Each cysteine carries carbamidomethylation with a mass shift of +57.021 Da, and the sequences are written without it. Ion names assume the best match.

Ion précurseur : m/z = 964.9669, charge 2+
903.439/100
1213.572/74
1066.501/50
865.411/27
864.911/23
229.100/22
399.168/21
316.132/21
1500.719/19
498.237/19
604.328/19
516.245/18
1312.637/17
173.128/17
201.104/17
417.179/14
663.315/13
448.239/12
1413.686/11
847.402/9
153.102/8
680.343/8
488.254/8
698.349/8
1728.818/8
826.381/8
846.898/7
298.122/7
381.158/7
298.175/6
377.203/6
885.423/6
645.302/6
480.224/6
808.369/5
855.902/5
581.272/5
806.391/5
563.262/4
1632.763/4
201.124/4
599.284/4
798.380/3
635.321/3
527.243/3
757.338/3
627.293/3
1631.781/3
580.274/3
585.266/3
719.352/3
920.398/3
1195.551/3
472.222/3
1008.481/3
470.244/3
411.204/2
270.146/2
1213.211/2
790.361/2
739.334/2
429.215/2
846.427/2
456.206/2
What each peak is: 377.203: y3 | 448.239: y4 | 604.328: y6 | 719.352: y7 | 806.391: y8 | 903.439: y9 | 1066.501: y10 | 1213.572: y11 | 1312.637: y12 | 1413.686: y13 | 1500.719: y14 | 1728.818: y16 | 864.911: y16++ | 201.124: b2 | 298.175: b3 | 429.215: b4 | 516.245: b5 | 885.423: y9-H2O | 1195.551: y11-H2O | 855.902: y16-H2O++ | 411.204: b4-H2O | 498.237: b5-H2O | 599.284: b6-H2O | 698.349: b7-H2O | 1008.481: b9-H2O | 173.128: a2 | 488.254: a5 | 201.104: internal-PM-CO | 229.100: internal-PM | 298.122: internal-PMS-H2O | 316.132: internal-PMS | 417.179: internal-PMST | 456.206: internal-PSDGV | 527.243: internal-PSDGVA | 663.315: internal-PMSTVF | 865.411: y16++ isotope
Top candidate: SIPMSTVFYPSDGVATEK [99%]
Mods: none
Chemical formula: C86H133N19O29S
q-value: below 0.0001

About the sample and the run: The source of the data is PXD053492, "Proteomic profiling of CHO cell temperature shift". Biological source: Cricetulus griseus. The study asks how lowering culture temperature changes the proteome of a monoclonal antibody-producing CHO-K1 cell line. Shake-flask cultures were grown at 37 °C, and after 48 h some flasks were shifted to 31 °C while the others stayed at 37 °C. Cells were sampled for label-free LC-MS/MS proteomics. Sample conditions: strain: CHO-K1 (monoclonal antibody producing); material: cells; medium: SFM-II; treatment: temperature shift to 31 °C. The digesting enzyme was trypsin. Recorded with HCD fragmentation (instrument: Orbitrap Eclipse).